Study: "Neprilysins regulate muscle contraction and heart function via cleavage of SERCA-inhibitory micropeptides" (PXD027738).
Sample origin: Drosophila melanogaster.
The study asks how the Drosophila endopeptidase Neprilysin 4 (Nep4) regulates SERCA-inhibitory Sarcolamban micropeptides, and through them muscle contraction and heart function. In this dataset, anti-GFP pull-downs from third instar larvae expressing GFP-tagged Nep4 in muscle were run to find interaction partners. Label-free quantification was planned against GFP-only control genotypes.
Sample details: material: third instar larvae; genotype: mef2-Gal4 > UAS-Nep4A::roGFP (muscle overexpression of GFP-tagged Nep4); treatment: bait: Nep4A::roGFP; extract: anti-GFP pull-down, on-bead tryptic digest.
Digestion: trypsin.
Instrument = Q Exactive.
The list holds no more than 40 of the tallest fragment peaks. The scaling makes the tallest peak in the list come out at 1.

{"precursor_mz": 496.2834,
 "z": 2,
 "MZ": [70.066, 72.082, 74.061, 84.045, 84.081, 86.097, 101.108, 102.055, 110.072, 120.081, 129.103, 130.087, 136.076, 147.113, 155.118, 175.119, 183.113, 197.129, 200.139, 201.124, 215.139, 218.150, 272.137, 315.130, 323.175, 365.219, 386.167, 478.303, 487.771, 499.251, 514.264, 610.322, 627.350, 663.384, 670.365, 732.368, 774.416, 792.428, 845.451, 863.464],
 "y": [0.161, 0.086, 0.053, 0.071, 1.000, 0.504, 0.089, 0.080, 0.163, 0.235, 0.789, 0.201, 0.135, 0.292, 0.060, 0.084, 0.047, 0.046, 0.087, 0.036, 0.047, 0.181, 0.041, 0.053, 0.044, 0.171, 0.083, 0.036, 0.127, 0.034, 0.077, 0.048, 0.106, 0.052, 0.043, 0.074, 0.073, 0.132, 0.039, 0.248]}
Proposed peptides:
1) KAENAIFAK (99%)
PTMs: none | Elemental formula: C45H74N12O13 | Error: +2.4 ppm | Cleavages seen: 7 of 8 | Protein's organism: Drosophila melanogaster
Marked peaks: 84.05 [immonium E-H2O], 84.08 [immonium K-NH3], 86.10 [immonium L/I], 101.11 [a1], 102.06 [immonium E], 120.08 [immonium F], 129.10 [y1-H2O], 130.09 [y1-NH3], 147.11 [y1], 183.11 [b2-NH3], 200.14 [b2], 201.12 [y2-NH3], 218.15 [y2], 315.13 [int. AEN], 365.22 [y3], 386.17 [int. AENA], 478.30 [y4], 487.77 [prec-NH3 2+], 514.26 [b5], 610.32 [b6-NH3], 627.35 [b6], 663.38 [y6], 774.42 [b7], 792.43 [y7], 845.45 [b8], 863.46 [y8]